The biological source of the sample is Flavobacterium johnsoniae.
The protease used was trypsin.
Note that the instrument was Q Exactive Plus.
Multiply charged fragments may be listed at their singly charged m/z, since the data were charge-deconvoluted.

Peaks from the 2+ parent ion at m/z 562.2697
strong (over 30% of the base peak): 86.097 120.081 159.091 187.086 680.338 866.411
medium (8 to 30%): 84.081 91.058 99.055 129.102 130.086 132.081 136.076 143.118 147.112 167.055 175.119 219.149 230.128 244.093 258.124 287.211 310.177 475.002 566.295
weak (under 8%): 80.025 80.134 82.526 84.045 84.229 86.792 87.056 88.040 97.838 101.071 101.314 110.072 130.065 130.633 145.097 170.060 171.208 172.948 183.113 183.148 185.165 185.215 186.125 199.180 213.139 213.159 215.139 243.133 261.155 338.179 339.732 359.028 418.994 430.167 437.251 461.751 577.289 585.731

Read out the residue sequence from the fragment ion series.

The neutral mass is 1122.525 Da for the 2+ precursor at m/z 562.2697.

y series from the C-terminal end, starting value H2O + H+ (19.018):
y1 175.119: +156.101 = R
y2 338.179: +163.060 = Y
y3 437.251: +99.072 = V
y4 566.295: +129.044 = E
y5 680.338: +114.043 = N
y6 866.411: +186.073 = W
Last y -> MH+ (whole peptide): 257.12 = possibly A + W, or E + K, or E + Q (order not shown)

Putting the steps together: (257.12 Da)WNEVYR. This is not a full sequence.

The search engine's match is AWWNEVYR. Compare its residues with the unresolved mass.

The gap of 257.12 is AW, calculated 257.116.
The peptide's calculated mass is 1122.525 Da.

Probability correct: 0.99
Peak labels:
ion	m/z
y_1	175.119
y_2	338.179
y_3	437.251
y_4	566.295
y_5	680.338
y_6	866.411
b_2	258.124
a_2	230.128
immonium E-H2O	84.045
immonium N	87.056
immonium Y	136.076
immonium W	159.091